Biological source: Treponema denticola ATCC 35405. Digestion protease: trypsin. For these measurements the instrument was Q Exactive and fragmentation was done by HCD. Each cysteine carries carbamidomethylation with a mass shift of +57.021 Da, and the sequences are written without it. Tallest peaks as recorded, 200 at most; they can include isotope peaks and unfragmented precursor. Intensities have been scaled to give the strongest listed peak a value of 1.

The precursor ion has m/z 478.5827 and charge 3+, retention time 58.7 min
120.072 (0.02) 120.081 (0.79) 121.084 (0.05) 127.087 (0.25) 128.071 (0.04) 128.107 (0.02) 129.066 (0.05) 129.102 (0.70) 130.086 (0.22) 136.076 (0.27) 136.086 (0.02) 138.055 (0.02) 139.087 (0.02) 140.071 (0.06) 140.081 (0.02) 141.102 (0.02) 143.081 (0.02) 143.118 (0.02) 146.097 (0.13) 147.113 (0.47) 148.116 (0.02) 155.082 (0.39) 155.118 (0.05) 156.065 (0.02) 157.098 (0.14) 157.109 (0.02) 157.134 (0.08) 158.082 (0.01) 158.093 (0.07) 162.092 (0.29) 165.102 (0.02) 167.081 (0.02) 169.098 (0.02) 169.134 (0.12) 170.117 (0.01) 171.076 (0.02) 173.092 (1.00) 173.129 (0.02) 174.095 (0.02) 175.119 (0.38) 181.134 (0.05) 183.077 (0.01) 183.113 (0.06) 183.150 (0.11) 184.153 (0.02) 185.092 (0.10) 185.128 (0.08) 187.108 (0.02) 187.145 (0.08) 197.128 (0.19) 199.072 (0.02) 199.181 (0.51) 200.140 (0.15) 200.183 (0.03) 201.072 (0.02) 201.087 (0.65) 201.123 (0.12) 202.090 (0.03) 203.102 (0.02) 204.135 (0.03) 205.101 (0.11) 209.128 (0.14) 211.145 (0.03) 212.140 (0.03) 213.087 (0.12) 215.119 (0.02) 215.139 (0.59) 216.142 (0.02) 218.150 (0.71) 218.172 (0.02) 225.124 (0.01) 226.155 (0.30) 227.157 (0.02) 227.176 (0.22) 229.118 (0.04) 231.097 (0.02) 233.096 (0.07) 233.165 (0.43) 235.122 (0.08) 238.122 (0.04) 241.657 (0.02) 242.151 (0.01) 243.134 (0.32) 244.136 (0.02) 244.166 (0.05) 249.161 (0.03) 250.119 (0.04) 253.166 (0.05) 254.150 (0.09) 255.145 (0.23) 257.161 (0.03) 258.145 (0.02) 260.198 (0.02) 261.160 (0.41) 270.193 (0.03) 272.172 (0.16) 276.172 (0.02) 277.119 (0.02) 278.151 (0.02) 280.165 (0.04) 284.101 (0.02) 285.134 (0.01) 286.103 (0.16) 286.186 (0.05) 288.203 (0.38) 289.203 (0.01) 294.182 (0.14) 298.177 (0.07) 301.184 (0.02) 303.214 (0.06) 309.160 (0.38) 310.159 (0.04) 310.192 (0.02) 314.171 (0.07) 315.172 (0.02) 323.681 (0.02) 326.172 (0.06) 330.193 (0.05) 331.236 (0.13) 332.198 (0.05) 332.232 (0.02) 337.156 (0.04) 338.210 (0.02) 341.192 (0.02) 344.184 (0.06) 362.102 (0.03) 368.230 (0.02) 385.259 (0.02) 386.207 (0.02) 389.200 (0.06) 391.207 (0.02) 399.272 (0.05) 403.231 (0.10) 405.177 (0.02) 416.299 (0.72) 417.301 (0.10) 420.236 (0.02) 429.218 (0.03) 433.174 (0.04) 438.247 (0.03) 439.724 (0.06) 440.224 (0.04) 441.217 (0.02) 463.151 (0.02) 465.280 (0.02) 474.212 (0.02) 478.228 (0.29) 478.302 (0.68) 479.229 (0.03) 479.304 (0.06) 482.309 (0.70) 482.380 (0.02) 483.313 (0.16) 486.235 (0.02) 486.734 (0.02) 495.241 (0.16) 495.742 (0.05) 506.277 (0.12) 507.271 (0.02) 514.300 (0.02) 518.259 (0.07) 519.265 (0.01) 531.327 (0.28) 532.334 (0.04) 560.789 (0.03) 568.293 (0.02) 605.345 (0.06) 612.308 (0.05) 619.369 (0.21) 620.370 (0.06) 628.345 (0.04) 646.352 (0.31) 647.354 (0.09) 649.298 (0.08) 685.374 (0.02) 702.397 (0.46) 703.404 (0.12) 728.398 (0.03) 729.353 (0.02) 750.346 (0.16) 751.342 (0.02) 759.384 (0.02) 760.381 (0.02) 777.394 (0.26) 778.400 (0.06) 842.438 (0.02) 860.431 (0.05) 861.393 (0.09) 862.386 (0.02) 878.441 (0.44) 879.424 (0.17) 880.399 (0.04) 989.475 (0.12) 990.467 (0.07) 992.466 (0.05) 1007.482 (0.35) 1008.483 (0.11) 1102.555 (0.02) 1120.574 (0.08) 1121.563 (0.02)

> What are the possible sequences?
1. AEILETMDDLRK	0.99

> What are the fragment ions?
147.113 (y1), 303.214 (y2), 416.299 (y3), 531.327 (y4), 646.352 (y5), 323.681 (y5²⁺), 777.394 (y6), 389.200 (y6²⁺), 878.441 (y7), 439.724 (y7²⁺), 1007.482 (y8), 1120.574 (y9), 560.789 (y9²⁺), 201.087 (b2), 314.171 (b3), 129.102 (y1-H2O), 130.086 (y1-NH3), 286.186 (y2-NH3), 399.272 (y3-NH3), 200.140 (y3-NH3²⁺), 514.300 (y4-NH3), 257.161 (y4-H2O²⁺), 628.345 (y5-H2O), 759.384 (y6-H2O), 860.431 (y7-H2O), 989.475 (y8-H2O), 495.241 (y8-H2O²⁺), 1102.555 (y9-H2O), 183.077 (b2-H2O), 173.092 (a2), 326.172 (internal LET-H2O), 344.184 (internal LET), 362.102 (internal MDD), 463.151 (internal TMDD), 148.116 (y1 13C), 174.095 (a2 13C), 202.090 (b2 13C), 315.172 (b3 13C), 417.301 (y3 13C), 440.224 (y7²⁺ 13C), 495.742 (y8-H2O²⁺ 13C), 532.334 (y4 13C), 647.354 (y5 13C), 760.381 (y6-H2O 13C), 778.400 (y6 13C), 1008.483 (y8 13C)

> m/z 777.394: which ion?
For m/z 777.394, the assignment is y6: the last 6 residues (MDDLRK), charge 1+.

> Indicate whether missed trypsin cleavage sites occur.
The chain stayed uncut after R11, which makes 1.

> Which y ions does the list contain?
y1, y2, y3, y4, y5, y6, y7, y8 and y9.

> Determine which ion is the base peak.
Ion a2 is the peak at m/z 173.092: the first 2 residues (AE), charge 1+, minus CO.